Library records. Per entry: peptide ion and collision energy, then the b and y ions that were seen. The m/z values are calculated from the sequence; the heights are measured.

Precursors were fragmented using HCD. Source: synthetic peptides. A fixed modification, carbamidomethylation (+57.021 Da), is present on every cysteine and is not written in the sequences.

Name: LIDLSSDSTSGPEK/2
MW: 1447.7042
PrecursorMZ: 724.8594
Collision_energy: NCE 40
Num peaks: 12
147.113 61 y1
227.175 61 b2
342.202 100 b3
373.208 81 y3
430.230 89 y4
517.262 74 y5
618.309 17 y6
705.341 36 y7
907.400 38 y9
994.432 57 y10
1107.516 25 y11
1222.543 33 y12

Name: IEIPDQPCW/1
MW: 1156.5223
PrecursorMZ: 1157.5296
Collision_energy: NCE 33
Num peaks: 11
205.097 1 y1
243.134 21 b2
356.218 4 b3
365.128 41 y2
453.271 1 b4
462.181 100 y3
568.298 1 b5
590.239 3 y4
696.356 3 b6
802.319 18 y6
915.403 4 y7

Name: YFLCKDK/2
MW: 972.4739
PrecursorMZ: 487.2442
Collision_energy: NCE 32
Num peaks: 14
147.113 7 y1
262.140 12 y2
275.636 1 y4++
311.139 29 b2
332.178 6 y5++
390.235 22 y3
405.713 20 y6++
424.223 2 b3
550.265 51 y4
584.254 1 b4
663.349 100 y5
712.349 1 b5
810.418 41 y6
827.376 2 b6

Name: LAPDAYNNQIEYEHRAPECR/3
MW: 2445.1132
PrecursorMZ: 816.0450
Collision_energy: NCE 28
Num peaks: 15
175.119 3 y1
185.128 25 b2
335.150 12 y2
463.225 15 y7++
561.245 5 y4
609.278 12 y9++
673.799 25 y10++
730.341 19 y11++
794.370 23 y12++
851.392 43 y13++
908.413 81 y14++
989.945 81 y15++
1025.463 73 y16++
1082.977 58 y17++
1131.503 100 y18++

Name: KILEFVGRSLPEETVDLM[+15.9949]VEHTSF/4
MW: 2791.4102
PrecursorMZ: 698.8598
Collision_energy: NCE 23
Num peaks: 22
166.086 100 y1
253.118 7 y2
490.231 7 y8++
491.225 9 y4
572.348 9 b10++
605.328 6 b16+++
620.267 7 y5
643.023 5 b17+++
685.396 13 b12++
692.034 8 b18+++
719.336 16 y6
749.917 21 b13++
800.441 33 b14++
813.758 6 b21+++
847.440 13 b22+++
849.975 7 b15++
876.451 35 b23+++
907.488 38 b16++
964.030 16 b17++
1037.548 9 b18++
1094.482 12 y9
1143.688 6 b10

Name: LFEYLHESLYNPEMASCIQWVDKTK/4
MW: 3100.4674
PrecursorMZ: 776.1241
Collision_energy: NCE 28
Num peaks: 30
147.113 3 y1
248.160 3 y2
261.160 7 b2
376.255 4 y3
491.282 3 y4
564.941 10 y14+++
590.351 3 y5
632.821 3 y10++
668.340 2 y11++
733.860 7 y12++
776.430 100 y6
798.381 3 y13++
812.716 2 y20+++
846.908 25 y14++
903.929 5 y15++
932.451 2 b7
947.779 6 y23+++
962.943 1 b16++
985.461 4 y16++
996.802 4 y24+++
1019.483 7 b8
1085.519 3 y18++
1132.567 7 b9
1177.603 3 y9
1218.570 2 y20++
1264.635 4 y10
1295.631 3 b10
1335.673 3 y11
1409.674 2 b11
1466.713 2 y12

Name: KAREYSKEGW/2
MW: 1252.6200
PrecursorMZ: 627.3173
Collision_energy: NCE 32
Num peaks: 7
205.097 50 y1
262.119 39 y2
432.240 28 b7++
496.762 75 b8++
525.272 100 b9++
863.473 82 b7
1049.537 23 b9

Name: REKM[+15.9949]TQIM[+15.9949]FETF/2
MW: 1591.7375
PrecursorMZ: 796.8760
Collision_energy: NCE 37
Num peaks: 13
166.086 100 y1
267.134 75 y2
286.151 32 b2
395.697 15 b6++
414.246 25 b3
452.239 18 b7++
525.757 16 b8++
561.281 21 b4
599.291 6 b9++
662.329 13 b5
790.388 52 b6
903.472 40 b7
1050.507 19 b8

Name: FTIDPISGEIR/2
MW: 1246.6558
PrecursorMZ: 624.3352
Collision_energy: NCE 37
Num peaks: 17
175.119 6 y1
249.123 17 b2
288.203 11 y2
337.695 1 y6++
362.207 1 b3
386.222 7 y7++
417.246 1 y3
443.735 1 y8++
474.267 4 y4
477.234 2 b4
561.299 20 y5
574.287 1 b5
674.383 8 y6
771.436 100 y7
886.463 18 y8
999.547 9 y9
1100.595 2 y10

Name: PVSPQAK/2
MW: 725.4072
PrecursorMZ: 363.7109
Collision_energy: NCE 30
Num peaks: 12
147.113 14 y1
197.128 27 b2
218.150 17 y2
222.134 1 y4++
284.160 13 b3
346.208 9 y3
381.213 1 b4
443.261 66 y4
509.272 4 b5
530.293 100 y5
580.309 1 b6
629.362 49 y6

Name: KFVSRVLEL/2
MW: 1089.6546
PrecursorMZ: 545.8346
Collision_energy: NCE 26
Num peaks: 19
132.102 5 y1
261.145 5 y2
276.171 13 b2
359.224 1 b6++
374.229 2 y3
375.239 6 b3
415.766 11 b7++
462.271 1 b4
473.297 1 y4
480.287 48 b8++
481.787 1 y8++
618.372 2 b5
629.398 3 y5
716.430 26 y6
717.441 11 b6
815.499 76 y7
830.525 12 b7
959.567 6 b8
962.567 100 y8